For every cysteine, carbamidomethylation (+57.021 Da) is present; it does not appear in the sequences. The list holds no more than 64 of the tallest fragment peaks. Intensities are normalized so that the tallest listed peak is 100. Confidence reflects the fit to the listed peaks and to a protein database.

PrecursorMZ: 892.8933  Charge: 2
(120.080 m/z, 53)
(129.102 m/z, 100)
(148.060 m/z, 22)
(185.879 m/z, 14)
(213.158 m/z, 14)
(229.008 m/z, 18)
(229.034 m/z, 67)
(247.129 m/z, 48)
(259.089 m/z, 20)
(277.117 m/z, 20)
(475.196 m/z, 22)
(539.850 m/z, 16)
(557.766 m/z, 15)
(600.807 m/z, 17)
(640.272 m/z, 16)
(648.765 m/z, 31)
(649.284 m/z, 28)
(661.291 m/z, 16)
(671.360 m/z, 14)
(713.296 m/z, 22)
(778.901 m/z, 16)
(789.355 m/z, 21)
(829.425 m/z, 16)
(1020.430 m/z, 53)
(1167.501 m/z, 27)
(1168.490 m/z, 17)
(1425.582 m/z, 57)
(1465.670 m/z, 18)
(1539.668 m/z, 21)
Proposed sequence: KTCDGVQCAFEELVE - almost certain
Modifications: only the fixed ones | Backbone bonds with an ion: 9 of 14 | From protein: Ras-related protein Rab-18 (RAB18, Q9NP72) | Position in protein: 153-167 | Protein's organism: Homo sapiens | Measured neutral mass: 1783.772 Da
Fragment matches: F immonium 120.080; y1 148.060; int(LV) 213.158; y2 247.129; int(FE) 277.117; b8^2+ 475.196; b11^2+ 648.765; b6 661.291; b12^2+ 713.296; b7 789.355; b9 1020.430; b10 1167.501; b12 1425.582

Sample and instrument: Sample origin: Homo sapiens. The sample: material: frontal cortex; clinical group: Alzheimer's disease. Protease used: Lys-N. Fragmentation was carried out by HCD, with Orbitrap Eclipse as the instrument.